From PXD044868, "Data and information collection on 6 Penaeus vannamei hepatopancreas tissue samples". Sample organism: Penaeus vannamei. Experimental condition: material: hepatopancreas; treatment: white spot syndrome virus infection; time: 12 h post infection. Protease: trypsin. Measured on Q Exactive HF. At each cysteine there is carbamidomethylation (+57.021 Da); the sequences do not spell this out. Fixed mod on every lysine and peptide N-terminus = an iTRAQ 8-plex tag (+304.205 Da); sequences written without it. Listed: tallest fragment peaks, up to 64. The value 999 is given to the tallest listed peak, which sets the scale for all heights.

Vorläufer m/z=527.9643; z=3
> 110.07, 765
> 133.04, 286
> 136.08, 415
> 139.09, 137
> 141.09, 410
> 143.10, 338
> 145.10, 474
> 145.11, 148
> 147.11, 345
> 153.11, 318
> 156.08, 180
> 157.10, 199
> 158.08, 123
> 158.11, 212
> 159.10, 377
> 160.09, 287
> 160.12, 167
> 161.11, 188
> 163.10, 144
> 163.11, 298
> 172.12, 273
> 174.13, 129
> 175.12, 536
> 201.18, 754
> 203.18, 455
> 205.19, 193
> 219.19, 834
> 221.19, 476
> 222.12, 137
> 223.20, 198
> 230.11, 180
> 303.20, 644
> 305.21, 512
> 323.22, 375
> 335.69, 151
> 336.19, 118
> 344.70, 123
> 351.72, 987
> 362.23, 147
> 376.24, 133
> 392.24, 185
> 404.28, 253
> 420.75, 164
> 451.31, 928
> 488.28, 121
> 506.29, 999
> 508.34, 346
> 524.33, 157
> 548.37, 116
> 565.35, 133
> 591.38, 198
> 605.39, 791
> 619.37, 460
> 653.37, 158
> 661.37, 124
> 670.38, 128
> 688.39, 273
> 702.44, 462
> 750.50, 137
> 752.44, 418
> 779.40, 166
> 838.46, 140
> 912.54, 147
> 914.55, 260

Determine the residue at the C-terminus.
Lysine, written K.

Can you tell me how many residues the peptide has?
Length: 9 residues.

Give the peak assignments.
- y1, 451.31
- y2, 508.34
- y3, 605.39
- y3++, 303.20
- y4, 702.44
- y4++, 351.72
- b1, 392.24
- b2, 506.29
- b3, 619.37
- b4, 779.40
- b2-H2O, 488.28
- a3, 591.38
- imm(C(cam)), 133.04

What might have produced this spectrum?
SNICTPPGK, probability 99%

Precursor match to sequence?
The calculated m/z is 527.9675, so the error is -6.0 ppm.

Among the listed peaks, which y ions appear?
y1, y2, y3 and y4.